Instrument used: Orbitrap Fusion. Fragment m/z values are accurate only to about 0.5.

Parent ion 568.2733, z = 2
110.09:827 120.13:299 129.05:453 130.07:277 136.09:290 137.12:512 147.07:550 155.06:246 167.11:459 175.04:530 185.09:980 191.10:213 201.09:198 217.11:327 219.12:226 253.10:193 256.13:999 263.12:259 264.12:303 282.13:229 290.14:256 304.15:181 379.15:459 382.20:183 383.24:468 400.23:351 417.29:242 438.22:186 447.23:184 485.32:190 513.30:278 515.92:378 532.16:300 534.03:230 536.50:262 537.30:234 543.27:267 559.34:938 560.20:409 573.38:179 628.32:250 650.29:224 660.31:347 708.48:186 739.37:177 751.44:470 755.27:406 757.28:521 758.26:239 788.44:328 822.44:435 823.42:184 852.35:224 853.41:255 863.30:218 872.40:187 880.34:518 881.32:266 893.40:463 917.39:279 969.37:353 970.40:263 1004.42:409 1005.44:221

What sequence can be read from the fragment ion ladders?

Taking the precursor at m/z 568.2733 with its charge of 2+, we get a neutral mass of 1134.532 Da.

We read the y series from the C-terminus, starting from water plus a proton (19.018):
y ion 185.09: +166.07 = a gap (residues unknown)
y ion 256.13: +71.04 = A
y ion 628.32: +372.19 = a mass that would fit W + W
y ion 757.28: +128.96 = E
y ion 872.40: +115.12 = D
y ion 969.37: +96.97 = P
Gap from the last y ion to MH+: 166.17 = a gap (residues unknown)

b ions: N-terminus first, starting mass one proton (1.007):
b ion 264.12: +263.11 = a gap (residues unknown)
b ion 379.15: +115.03 = D
b ion 751.44: +372.29 = a mass that would fit W + W
b ion 880.34: +128.90 = E
Step from the final b ion to the whole peptide (MH+ - H2O): 237.19 = a gap (residues unknown)

Across the two ladders, b 751.44 to the complement of y 628.32: 243.21 = a gap consistent with D + K/Q, or E + N, or G + W, or R + S

Sequence with mass gaps: {166.17}PDE{243.21}EA{166.07}.

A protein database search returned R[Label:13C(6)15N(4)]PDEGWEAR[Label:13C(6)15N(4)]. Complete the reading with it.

- R[Label:13C(6)15N(4)]: calculated 166.109, observed 166.17
- GW: calculated 243.101, observed 243.21
- R[Label:13C(6)15N(4)]: calculated 166.109, observed 166.07
The peptide's calculated mass is 1134.532 Da.

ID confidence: 0.99
Matched peaks: 167.11 is y1-H2O | 185.09 is y1 | 256.13 is y2 | 264.12 is b2 | 379.15 is b3 | 485.32 is y8^2+ | 559.34 is precursor-H2O^2+ | 628.32 is y5 | 751.44 is b6 | 757.28 is y6 | 758.26 is y6 isotope | 852.35 is a7 | 863.30 is b7-NH3 | 872.40 is y7 | 880.34 is b7 | 881.32 is b7 isotope | 969.37 is y8 | 970.40 is y8 isotope